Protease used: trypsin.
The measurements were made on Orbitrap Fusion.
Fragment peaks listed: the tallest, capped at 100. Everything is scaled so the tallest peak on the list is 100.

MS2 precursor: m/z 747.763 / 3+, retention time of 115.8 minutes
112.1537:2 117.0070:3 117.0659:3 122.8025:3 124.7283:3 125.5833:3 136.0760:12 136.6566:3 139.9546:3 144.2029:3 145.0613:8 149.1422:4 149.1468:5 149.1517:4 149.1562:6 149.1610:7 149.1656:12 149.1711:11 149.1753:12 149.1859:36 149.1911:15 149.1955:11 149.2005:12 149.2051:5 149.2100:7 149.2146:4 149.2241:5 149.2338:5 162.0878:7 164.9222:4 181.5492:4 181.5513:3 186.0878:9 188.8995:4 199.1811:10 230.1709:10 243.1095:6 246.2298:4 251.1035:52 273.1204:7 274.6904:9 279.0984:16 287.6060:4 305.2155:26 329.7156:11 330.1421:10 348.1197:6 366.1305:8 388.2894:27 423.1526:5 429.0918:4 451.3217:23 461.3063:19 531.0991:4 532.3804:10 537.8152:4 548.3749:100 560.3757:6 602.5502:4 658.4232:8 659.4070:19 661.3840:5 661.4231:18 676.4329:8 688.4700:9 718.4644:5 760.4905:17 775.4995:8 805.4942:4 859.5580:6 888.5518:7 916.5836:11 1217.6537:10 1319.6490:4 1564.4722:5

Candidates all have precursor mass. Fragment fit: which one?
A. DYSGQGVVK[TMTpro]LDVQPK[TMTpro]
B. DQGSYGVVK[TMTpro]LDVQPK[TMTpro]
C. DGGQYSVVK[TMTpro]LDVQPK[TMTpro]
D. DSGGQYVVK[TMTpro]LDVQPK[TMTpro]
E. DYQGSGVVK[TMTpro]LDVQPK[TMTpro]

DYSGQGVVK[TMTpro]LDVQPK[TMTpro], labeled A.

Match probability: 99%
Identified fragments: 451.32 y1+; 548.37 y2+; 274.69 y2++; 676.43 y3+; 775.50 y4+; 718.46 y7++; 279.10 b2+; 366.13 b3+; 423.15 b4+; 658.42 y3-H2O+; 659.41 y3-NH3+; 348.12 b3-H2O+; 251.10 a2+; 243.11 internal-GQG; 273.12 internal-SGQ; 330.14 internal-SGQG; 661.42 internal-K[TMTpro]LD; 688.47 internal-GVVK[TMTpro]; 760.49 internal-VK[TMTpro]LD; 136.08 Y immonium; 305.22 intact tag